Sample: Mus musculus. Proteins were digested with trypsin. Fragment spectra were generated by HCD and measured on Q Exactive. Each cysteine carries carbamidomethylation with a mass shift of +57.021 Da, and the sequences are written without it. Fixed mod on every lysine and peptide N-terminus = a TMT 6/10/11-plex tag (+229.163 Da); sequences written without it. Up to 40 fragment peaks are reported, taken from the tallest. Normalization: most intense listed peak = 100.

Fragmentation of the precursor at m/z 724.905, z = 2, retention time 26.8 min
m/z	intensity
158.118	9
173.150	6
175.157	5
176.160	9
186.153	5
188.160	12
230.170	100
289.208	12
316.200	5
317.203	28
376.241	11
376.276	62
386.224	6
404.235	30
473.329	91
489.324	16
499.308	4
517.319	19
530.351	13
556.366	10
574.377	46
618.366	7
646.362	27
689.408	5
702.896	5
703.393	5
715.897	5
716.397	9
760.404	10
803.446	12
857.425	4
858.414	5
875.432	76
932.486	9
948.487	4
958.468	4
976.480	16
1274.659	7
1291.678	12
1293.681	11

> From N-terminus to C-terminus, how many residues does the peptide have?
The peptide has 9 residues.

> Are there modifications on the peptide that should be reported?
No, none to report.

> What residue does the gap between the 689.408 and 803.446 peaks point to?
The gap is 114.038, which matches asparagine (N), residue mass 114.043.

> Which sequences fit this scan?
SSLENDTPK (prob. 99%)

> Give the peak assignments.
230.17 [intact tag] | 289.21 [a1] | 317.20 [b1] | 376.24 [a2] | 376.28 [y1] | 386.22 [b2-18] | 404.24 [b2] | 473.33 [y2] | 489.32 [a3] | 499.31 [b3-18] | 517.32 [b3] | 556.37 [y3-18] | 574.38 [y3] | 618.37 [a4] | 646.36 [b4] | 689.41 [y4] | 715.90 [precursor-18^2+] | 716.40 [precursor-17^2+] | 760.40 [b5] | 803.45 [y5] | 857.43 [b6-18] | 875.43 [b6] | 932.49 [y6] | 948.49 [a7] | 958.47 [b7-18] | 976.48 [b7]